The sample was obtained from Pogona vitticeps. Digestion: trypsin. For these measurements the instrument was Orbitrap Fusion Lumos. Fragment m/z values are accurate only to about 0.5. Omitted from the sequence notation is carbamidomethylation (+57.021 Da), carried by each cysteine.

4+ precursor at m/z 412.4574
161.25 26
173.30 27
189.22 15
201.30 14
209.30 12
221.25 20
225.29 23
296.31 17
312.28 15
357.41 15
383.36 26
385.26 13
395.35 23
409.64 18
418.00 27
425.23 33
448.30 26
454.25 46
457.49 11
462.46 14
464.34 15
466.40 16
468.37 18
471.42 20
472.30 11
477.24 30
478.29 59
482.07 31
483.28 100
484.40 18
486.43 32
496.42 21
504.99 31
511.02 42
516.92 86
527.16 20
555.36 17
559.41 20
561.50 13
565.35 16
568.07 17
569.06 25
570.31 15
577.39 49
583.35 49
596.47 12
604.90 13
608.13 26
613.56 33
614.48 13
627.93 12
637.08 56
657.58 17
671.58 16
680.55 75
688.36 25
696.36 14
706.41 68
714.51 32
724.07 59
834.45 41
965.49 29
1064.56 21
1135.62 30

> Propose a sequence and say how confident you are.
VTSSHAVMKEVKESD
P(correct): 99%

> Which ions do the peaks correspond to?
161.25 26 n/a
173.30 27 n/a
189.22 15 n/a
201.30 14 b2
209.30 12 n/a
221.25 20 y2
225.29 23 n/a
296.31 17 n/a
312.28 15 n/a
357.41 15 n/a
383.36 26 n/a
385.26 13 n/a
395.35 23 n/a
409.64 18 n/a
418.00 27 y7²⁺
425.23 33 y11³⁺
448.30 26 n/a
454.25 46 y12³⁺
457.49 11 n/a
462.46 14 b9-H2O²⁺
464.34 15 n/a
466.40 16 n/a
468.37 18 n/a
471.42 20 b9²⁺
472.30 11 n/a
477.24 30 n/a
478.29 59 y4
482.07 31 n/a
483.28 100 y8²⁺ or y13³⁺
484.40 18 n/a
486.43 32 n/a
496.42 21 n/a
504.99 31 n/a
511.02 42 n/a
516.92 86 y14³⁺
527.16 20 n/a
555.36 17 a6
559.41 20 y10-H2O²⁺ or y5-H2O
561.50 13 n/a
565.35 16 b6-H2O
568.07 17 n/a
569.06 25 n/a
570.31 15 n/a
577.39 49 y5
583.35 49 b6
596.47 12 n/a
604.90 13 n/a
608.13 26 n/a
613.56 33 n/a
614.48 13 n/a
627.93 12 n/a
637.08 56 y11²⁺
657.58 17 n/a
671.58 16 y12-H2O²⁺
680.55 75 y12²⁺
688.36 25 y6-H2O
696.36 14 n/a
706.41 68 y6
714.51 32 n/a
724.07 59 y13²⁺
834.45 41 y7
965.49 29 y8
1064.56 21 y9
1135.62 30 y10

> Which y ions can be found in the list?
y2, y4, y5, y6, y7, y8, y9, y10, y11, y12, y13 and y14.